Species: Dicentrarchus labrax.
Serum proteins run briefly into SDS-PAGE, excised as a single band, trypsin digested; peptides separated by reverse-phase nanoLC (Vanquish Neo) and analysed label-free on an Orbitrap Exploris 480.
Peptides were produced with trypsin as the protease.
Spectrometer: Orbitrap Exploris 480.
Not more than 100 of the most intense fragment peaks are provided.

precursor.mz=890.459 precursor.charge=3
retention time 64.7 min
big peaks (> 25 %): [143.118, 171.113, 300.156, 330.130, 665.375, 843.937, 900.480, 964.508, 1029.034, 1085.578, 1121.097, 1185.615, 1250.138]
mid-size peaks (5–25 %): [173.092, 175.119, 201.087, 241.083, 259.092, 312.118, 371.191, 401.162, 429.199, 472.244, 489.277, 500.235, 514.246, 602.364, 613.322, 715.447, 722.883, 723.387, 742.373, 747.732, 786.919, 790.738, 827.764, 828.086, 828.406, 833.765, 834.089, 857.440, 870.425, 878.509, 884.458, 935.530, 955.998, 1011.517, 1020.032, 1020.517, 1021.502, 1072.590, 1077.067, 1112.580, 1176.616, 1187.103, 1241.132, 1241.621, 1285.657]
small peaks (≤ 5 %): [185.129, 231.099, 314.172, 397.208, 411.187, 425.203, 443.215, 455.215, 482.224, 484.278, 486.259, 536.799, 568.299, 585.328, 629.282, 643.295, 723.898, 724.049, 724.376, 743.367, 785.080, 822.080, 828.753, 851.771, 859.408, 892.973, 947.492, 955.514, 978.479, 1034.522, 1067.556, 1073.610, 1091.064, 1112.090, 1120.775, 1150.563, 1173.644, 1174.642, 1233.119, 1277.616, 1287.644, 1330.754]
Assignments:
a2: 143.118
b2: 171.113
int. AE-CO: 173.092
y1: 175.119
int. AL: 185.129
int. AE: 201.087
int. EE-CO: 231.099
int. EE-H2O: 241.083
int. EE: 259.092
b3: 300.156
int. AEE-H2O: 312.118
int. EAL: 314.172
int. AEE: 330.130
int. LEQ: 371.191
b4-H2O: 411.187
b4: 429.199
int. EEAL: 443.215
a5: 472.244
b5-H2O: 482.224
int. LEQI: 484.278
y4: 489.277
b5: 500.235
y9 2+: 536.799
y5-NH3: 585.328
y5: 602.364
b6: 613.322
y11 2+: 665.375
y6: 715.447
y12 2+: 722.883
y12 2+ iso1: 723.387
b7: 742.373
y13 2+: 786.919
y21 3+: 833.765
y14 2+: 843.937
y22 3+: 857.440
b15-NH3 2+: 859.408
b8: 870.425
y7: 878.509
precursor-H2O 3+: 884.458
y15 2+: 900.480
y8: 935.530
y16-H2O 2+: 955.514
y16-NH3 2+: 955.998
y16 2+: 964.508
y17-H2O 2+: 1020.032
y17-NH3 2+: 1020.517
y17 2+: 1029.034
b18 2+: 1034.522
y9: 1072.590
y18-NH3 2+: 1077.067
y18 2+: 1085.578
b19 2+: 1091.064
y19-H2O 2+: 1112.090
y19-NH3 2+: 1112.580
y19 2+: 1121.097
y10: 1173.644
y10 iso1: 1174.642
y20-H2O 2+: 1176.616
y20 2+: 1185.615
y21-H2O 2+: 1241.132
y21-NH3 2+: 1241.621
y21 2+: 1250.138
y22 2+: 1285.657
Possible sequences:
- VAEEALEQINQDRTHGYILSLNR, probability 99%
Modified residues: none; Calculated mass: 2668.3569 Da; Matched intensity: 85%; Bonds covered: 20 of 22; Order taken from the database: S20-N22